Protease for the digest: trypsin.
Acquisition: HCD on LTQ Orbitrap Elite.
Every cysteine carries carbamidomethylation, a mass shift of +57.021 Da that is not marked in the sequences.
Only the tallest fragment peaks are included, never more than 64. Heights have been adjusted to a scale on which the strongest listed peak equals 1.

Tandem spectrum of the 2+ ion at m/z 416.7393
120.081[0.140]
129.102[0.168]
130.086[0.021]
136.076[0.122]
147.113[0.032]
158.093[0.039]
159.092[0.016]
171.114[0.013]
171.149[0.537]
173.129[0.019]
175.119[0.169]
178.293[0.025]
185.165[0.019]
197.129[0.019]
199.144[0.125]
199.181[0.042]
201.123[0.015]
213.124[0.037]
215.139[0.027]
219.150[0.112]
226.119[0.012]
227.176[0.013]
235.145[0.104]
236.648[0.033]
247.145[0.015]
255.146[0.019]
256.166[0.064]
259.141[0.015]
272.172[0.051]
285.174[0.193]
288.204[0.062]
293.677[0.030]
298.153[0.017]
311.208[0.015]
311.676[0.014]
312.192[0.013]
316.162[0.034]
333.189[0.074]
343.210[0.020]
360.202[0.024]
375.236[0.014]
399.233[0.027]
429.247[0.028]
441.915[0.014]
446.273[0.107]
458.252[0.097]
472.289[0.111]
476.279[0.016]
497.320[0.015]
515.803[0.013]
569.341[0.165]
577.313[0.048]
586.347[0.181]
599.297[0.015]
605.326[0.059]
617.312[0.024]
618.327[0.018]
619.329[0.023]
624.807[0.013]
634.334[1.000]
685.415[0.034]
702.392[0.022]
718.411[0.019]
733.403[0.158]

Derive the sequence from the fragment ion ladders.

Converting the precursor at m/z 416.7393 (2+) to neutral mass gives 831.464 Da.

Series: y; read from: C-terminus; start: water plus a proton (19.018):
y1 175.119: +156.101 = R
y3 333.189: +158.070 = a gap that fits A + S, or G + T (order open)
y4 446.273: +113.084 = L/I
y5 577.313: +131.040 = M
y6 634.334: +57.021 = G
y7 733.403: +99.069 = V
Step from the final y ion to the whole peptide (MH+): 99.07 = V

Take a proton (1.007) as the start and read the b series from the N-terminus:
b2 199.144: +198.137 = perhaps V + V
b3 256.166: +57.022 = G

Result: VVGML{158.070}R, incomplete where a mass is shown. L is written for L/I.

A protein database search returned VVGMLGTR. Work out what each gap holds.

Gap 158.070 -> GT (158.069)
The peptide's calculated mass is 831.464 Da.

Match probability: 99%
Ions assigned: y1-NH3 = 158.093 | int(LG) = 171.114 | a2 = 171.149 | y1 = 175.119 | b2 = 199.144 | b3 = 256.166 | y2-NH3 = 259.141 | y3-NH3 = 316.162 | y3 = 333.189 | y4-NH3 = 429.247 | y4 = 446.273 | y5 = 577.313 | y6-NH3 = 617.312 | y6 = 634.334 | y7 = 733.403